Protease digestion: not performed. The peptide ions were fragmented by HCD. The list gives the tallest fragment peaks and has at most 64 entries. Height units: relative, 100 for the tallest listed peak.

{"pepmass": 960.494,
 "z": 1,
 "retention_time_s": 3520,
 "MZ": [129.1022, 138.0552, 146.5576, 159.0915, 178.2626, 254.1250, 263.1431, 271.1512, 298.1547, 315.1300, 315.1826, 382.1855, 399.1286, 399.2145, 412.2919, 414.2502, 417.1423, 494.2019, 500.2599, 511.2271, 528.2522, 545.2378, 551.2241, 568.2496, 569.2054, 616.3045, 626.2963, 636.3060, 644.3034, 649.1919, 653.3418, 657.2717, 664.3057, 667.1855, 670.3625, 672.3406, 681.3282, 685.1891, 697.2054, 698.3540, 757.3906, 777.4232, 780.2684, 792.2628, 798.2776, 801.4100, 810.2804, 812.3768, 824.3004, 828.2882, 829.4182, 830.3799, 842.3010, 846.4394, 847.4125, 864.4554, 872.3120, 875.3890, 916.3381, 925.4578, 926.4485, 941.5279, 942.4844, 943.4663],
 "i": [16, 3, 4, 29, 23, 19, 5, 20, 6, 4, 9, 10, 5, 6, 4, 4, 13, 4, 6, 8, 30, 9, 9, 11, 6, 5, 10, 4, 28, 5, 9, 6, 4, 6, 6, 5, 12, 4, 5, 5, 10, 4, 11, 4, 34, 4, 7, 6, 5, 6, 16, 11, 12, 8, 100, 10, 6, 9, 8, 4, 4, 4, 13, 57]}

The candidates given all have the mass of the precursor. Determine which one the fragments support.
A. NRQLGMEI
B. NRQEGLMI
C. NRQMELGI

The answer is B. A count of matched b and y ions gives 3 for A, 6 for B and 3 for C.

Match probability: 95%
What each peak is: 263.1431 y2; 271.1512 b2; 315.1300 internal QEG; 399.2145 b3; 500.2599 a4; 511.2271 b4-NH3; 528.2522 b4; 568.2496 b5-NH3; 670.3625 a6; 672.3406 y6-H2O; 681.3282 b6-NH3; 698.3540 b6; 812.3768 b7-NH3; 829.4182 y7-NH3; 846.4394 y7; 942.4844 p-H2O; 943.4663 p-NH3
Looks chimeric with: DDWKVIAN, charge 1, m/z 960.48; its peaks: 417.1423 b3; 545.2378 b4; 644.3034 b5; 757.3906 b6